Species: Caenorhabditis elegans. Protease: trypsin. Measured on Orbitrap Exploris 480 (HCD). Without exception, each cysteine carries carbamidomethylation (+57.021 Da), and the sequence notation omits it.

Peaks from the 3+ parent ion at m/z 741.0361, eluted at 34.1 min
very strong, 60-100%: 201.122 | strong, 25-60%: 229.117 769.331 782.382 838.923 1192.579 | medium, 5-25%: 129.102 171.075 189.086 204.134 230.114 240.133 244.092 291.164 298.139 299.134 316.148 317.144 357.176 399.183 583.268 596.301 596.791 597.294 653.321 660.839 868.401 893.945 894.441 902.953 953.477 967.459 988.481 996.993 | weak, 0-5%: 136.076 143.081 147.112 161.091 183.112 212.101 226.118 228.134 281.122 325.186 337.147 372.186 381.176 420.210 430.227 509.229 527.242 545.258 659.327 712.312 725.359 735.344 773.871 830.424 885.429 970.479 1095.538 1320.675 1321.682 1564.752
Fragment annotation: 147.112 = y1, 204.134 = y2, 291.164 = y3, 420.210 = y4, 583.268 = y5, 712.312 = y6, 769.331 = y7, 868.401 = y8, 967.459 = y9, 1095.538 = y10, 1192.579 = y11, 596.791 = y11++, 1320.675 = y12, 660.839 = y12++, 725.359 = y13++, 782.382 = y14++, 838.923 = y15++, 902.953 = y16++, 953.477 = y17++, 996.993 = y18++, 229.117 = b2, 316.148 = b3, 545.258 = b5, 129.102 = y1-H2O, 773.871 = y14-NH3++, 893.945 = y16-H2O++, 894.441 = y16-NH3++, 988.481 = y18-NH3++, 298.139 = b3-H2O, 399.183 = b4-H2O, 527.242 = b5-H2O, 201.122 = a2, 161.091 = ST-CO internal, 171.075 = ST-H2O internal, 189.086 = ST internal, 212.101 = TQ-H2O internal, 226.118 = PQ internal, 228.134 = IN internal, 230.114 = TQ internal, 244.092 = NE internal, 299.134 = STQ-H2O internal, 317.144 = STQ internal, 325.186 = PQV internal, 357.176 = INE internal, 372.186 = NEK internal, 430.227 = LSTQ internal, 136.076 = imm Y, 597.294 = y11++ isotope, 1321.682 = y12 isotope
Leading candidate: DLSTQINEKPQVVGEYESGK
Estimated probability: 99%
Chemical formula: C95H153N25O36
Calculated monoisotopic mass: 2220.0910 Da
Precursor mass error: -2.0 ppm
Intensity explained: 91%
Bond coverage: 18 of 19
Organism: Caenorhabditis elegans
Neutral mass: 2220.086 Da
Stretches of unproven order: D1-L2